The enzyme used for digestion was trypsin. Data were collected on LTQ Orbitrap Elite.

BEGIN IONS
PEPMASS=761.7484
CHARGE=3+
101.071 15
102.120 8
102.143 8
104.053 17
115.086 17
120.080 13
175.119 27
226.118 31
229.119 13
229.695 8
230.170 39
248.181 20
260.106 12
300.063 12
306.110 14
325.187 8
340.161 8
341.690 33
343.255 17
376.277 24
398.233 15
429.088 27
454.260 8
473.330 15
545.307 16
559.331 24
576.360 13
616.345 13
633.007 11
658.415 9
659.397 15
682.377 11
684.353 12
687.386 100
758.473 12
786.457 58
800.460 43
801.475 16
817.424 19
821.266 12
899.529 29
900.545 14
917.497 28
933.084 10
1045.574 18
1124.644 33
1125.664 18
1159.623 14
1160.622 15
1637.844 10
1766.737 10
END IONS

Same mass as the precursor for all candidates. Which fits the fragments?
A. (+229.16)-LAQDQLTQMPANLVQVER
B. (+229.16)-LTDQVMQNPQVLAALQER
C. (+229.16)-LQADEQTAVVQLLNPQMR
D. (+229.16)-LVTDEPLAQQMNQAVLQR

Candidate B: (+229.16)-LTDQVMQNPQVLAALQER.

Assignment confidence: almost certain, 99%
Fragment ions:
687.386,b4
786.457,b5
800.460,y7
230.170,cleaved tag
1124.644,y10
226.118,int(PQ)
899.529,y8
917.497,b6
175.119,y1
559.331,b3
1045.574,b7
104.053,M immonium
343.255,b1
545.307,y4
659.397,a4
101.071,Q immonium
616.345,y5
260.106,int(MQ)
340.161,int(QNP)
325.187,int(PQV)